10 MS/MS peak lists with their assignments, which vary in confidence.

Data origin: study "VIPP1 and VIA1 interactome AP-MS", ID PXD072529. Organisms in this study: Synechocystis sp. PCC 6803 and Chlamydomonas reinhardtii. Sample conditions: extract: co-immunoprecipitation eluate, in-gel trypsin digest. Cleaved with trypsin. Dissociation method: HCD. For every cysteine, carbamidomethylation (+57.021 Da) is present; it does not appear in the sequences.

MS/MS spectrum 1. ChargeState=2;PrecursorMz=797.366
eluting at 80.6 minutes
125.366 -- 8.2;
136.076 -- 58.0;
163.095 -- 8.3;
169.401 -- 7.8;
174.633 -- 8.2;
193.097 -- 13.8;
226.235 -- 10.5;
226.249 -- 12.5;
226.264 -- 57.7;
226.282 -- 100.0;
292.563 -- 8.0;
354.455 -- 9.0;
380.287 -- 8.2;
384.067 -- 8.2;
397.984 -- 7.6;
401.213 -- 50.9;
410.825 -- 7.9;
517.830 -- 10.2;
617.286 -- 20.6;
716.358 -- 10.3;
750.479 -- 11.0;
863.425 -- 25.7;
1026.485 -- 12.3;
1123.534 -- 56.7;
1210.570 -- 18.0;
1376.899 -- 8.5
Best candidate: GYYSPYFVTDPER
Reliability: 99%
Calculated mass: 1592.7147 Da; Source protein: Uncharacterized protein (CHLRE_07g339150v5, A8ITH8); Protein positions: 229-241; Order taken from the database: G1-Y3, T9-D10, P11-R13
Assignments:
  136.076 imm Y
  1123.534 y9
  401.213 y3
  863.425 y7
  617.286 y5
  1210.570 y10
  193.097 a2
  1026.485 y8
  716.358 y6

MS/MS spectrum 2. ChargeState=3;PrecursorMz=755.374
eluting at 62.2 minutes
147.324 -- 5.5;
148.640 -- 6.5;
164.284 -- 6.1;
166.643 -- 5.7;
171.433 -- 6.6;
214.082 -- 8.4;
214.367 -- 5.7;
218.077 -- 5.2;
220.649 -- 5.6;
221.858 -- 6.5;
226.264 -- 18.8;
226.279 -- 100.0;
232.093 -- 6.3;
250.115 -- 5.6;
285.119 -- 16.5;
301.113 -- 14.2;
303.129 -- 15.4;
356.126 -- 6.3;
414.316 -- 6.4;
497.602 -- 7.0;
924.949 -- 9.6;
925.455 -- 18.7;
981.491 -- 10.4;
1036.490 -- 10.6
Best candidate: SGSAIGGDAVVDAKEECGTITVK
Reliability: 60%
Assignments:
  925.455 y18^2 isotope
  285.119 b4-18
  303.129 b4
  301.113 int GGDA
  1036.490 y9
  981.491 y19^2
  924.949 y18^2
  214.082 b3-18
  232.093 b3

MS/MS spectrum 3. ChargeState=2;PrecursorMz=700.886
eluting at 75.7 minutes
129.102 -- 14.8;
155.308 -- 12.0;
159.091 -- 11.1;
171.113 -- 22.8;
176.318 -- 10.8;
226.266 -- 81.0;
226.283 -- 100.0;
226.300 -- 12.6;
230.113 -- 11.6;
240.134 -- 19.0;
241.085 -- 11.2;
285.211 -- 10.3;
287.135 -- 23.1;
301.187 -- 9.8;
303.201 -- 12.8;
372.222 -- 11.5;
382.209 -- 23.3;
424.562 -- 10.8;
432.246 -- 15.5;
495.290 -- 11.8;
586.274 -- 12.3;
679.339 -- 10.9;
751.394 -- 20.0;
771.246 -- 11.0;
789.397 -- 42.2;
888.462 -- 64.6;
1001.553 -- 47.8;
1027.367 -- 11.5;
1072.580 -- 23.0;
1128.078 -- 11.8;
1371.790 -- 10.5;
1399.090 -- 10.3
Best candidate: LGSAALVEEVEVGK
Reliability: 99%
Calculated mass: 1399.7559 Da; Source protein: T-complex protein 1 subunit delta (CHLRE_05g234639v5, A0A2K3DSK9); Protein positions: 344-357; Order taken from the database: L1-G2, S3-A4, E8-V10, V12-K14
Assignments:
  888.462 y8
  1001.553 y9
  789.397 y7
  382.209 b5-18
  287.135 int GSAA
  1072.580 y10
  171.113 b2
  240.134 b3-18
  432.246 y4
  129.102 y1-18
  303.201 y3
  495.290 b6-18
  230.113 int SAA

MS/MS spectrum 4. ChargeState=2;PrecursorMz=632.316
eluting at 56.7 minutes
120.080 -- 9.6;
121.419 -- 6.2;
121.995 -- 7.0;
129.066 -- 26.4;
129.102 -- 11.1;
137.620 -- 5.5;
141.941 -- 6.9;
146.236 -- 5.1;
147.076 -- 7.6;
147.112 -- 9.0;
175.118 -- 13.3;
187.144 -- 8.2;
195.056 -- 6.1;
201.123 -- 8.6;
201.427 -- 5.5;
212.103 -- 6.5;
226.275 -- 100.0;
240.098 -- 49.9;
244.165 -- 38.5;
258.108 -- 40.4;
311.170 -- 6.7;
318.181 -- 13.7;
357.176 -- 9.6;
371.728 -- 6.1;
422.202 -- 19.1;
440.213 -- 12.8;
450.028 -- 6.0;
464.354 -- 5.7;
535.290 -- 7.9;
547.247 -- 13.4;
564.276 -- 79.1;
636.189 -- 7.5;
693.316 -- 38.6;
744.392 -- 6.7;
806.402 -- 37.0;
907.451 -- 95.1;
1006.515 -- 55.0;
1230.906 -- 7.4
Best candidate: EQVTLEPYER
Reliability: 99%
Calculated mass: 1262.6143 Da; Source protein: rRNA 2'-O-methyltransferase fibrillarin (CHLRE_02g077300v5, A8IA86); Protein positions: 289-298; Order taken from the database: E1-Q2, P7-E9
Assignments:
  907.451 y7
  564.276 y4
  1006.515 y8
  240.098 b2-18
  258.108 b2
  693.316 y5
  806.402 y6
  547.247 y4-17
  175.118 y1
  440.213 b4-18
  357.176 b3
  201.123 int VT

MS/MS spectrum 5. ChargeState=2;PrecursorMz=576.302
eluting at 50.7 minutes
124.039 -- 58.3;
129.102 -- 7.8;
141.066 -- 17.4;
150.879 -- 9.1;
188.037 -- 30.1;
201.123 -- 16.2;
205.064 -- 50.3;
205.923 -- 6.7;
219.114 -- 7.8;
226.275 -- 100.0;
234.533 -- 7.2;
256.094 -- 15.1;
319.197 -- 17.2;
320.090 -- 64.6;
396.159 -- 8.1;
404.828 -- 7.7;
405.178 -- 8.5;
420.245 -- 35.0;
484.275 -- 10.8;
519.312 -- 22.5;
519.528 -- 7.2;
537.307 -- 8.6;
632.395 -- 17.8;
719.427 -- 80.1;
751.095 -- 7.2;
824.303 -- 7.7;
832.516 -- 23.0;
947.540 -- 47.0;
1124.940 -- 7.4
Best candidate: GM[+15.9949]DISIVTTAK
Reliability: 99%
Calculated mass: 1150.5904 Da; Source protein: Large ribosomal subunit protein uL5c (rpl5, Q8HTL1); Protein positions: 152-162; Order taken from the database: G1-M2, T9-K11
Assignments:
  719.427 y7
  320.090 b3
  205.064 b2
  947.540 y9
  420.245 y4
  832.516 y8
  519.312 y5
  632.395 y6
  141.066 b2-64
  319.197 y3
  201.123 y2-17
  256.094 b3-64
  129.102 y1-18

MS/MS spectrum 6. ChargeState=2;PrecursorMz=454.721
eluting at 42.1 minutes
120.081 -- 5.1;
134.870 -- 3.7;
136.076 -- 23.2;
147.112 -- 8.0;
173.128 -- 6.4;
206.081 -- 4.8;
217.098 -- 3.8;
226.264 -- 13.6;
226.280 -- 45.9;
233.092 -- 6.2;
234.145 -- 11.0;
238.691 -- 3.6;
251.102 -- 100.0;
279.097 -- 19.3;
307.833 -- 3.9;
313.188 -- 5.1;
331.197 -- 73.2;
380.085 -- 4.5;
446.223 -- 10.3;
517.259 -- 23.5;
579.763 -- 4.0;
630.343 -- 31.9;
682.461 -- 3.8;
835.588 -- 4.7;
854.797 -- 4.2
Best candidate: DYLADPSK
Reliability: 99%
Calculated mass: 907.4287 Da; Source protein: 60S acidic ribosomal protein P0 (CHLRE_12g520500v5, A8J5Z0); Protein positions: 275-282; Order taken from the database: D1-Y2
Assignments:
  251.102 a2
  331.197 y3
  630.343 y6
  517.259 y5
  136.076 imm Y
  279.097 b2
  234.145 y2
  446.223 y4
  147.112 y1
  313.188 y3-18

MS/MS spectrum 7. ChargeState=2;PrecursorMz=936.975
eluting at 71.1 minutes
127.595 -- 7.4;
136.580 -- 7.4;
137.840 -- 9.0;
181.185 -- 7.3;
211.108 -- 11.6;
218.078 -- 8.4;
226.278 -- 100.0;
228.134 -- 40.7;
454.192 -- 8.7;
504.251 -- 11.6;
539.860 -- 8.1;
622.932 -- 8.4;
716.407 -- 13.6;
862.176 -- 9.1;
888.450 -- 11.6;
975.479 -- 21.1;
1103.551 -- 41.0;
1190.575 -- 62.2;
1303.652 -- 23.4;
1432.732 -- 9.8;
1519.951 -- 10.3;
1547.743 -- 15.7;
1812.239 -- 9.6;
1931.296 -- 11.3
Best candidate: VQVDQLSGASGDVLNNTR
Reliability: 90%
Calculated mass: 1871.9337 Da; Source protein: Chloroplast vesicle-inducing protein in plastids 1 (CHLRE_13g583550v5, Q66YD0); Protein positions: 143-160; Order taken from the database: V1-Q2, V3-Q5, G8-A9, G11-D12, V13-L14, N15-R18
Assignments:
  1190.575 y12
  1103.551 y11
  228.134 b2
  1303.652 y13
  975.479 y9
  716.407 y6
  211.108 b2-17
  888.450 y8
  504.251 y4

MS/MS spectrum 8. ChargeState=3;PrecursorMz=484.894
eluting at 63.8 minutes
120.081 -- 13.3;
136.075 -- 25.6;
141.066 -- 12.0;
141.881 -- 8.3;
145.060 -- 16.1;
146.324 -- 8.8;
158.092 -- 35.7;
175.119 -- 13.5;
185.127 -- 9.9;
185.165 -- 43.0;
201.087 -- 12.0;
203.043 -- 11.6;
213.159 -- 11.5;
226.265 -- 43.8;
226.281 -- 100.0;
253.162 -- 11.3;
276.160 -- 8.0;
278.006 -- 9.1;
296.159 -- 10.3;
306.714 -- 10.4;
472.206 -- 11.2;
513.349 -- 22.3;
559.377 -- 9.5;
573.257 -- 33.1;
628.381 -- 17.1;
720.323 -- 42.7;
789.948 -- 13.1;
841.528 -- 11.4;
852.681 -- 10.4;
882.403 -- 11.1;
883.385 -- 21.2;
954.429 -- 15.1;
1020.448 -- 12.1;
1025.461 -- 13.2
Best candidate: NAELAAYFTHCR
Reliability: 99%
Calculated mass: 1451.6616 Da; Source protein: Coatomer subunit alpha (CHLRE_13g565850v5, A0A2K3CZA0); Protein positions: 1104-1115; Order taken from the database: N1-L4, H10-C11
Assignments:
  720.323 y5
  158.092 a2
  573.257 y4
  136.075 imm Y
  883.385 y6
  954.429 y7
  175.119 y1
  120.081 imm F
  1025.461 y8
  472.206 y3

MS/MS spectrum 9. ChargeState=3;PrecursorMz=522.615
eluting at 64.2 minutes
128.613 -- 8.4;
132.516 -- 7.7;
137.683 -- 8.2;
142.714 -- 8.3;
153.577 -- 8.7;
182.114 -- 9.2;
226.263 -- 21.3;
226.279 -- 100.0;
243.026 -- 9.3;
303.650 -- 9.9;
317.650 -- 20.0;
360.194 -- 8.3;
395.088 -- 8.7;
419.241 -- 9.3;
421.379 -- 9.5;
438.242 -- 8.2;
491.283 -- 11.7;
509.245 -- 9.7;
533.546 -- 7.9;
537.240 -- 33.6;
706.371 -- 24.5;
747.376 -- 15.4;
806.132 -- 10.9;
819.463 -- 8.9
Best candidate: DQHGVPLINTVTGSK
Reliability: 90%
Calculated mass: 1564.8209 Da; Source protein: Small ribosomal subunit protein uS15 N-terminal domain-containing protein (CHLRE_07g331900v5, A8IGY1); Protein positions: 56-70; Order taken from the database: D1-V5, N9-T10, V11-K15
Assignments:
  537.240 b5
  706.371 y7
  317.650 b6^2
  747.376 b7
  491.283 y5
  509.245 a5
  819.463 y8

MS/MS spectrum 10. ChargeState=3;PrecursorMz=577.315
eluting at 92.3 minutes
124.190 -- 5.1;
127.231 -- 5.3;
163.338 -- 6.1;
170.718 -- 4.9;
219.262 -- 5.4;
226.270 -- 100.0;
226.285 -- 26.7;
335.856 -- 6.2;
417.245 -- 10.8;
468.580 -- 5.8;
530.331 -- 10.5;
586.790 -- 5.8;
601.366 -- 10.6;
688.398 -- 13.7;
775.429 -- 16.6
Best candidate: LGEAVLDGSLSSALAQAK
Reliability: 90%
Calculated mass: 1728.9258 Da; Source protein: Uncharacterized protein (CHLRE_03g184050v5, A0A2K3DXZ3); Protein positions: 84-101; Order taken from the database: L1-L10, A15-K18
Assignments:
  775.429 y8
  688.398 y7
  417.245 y4
  601.366 y6
  530.331 y5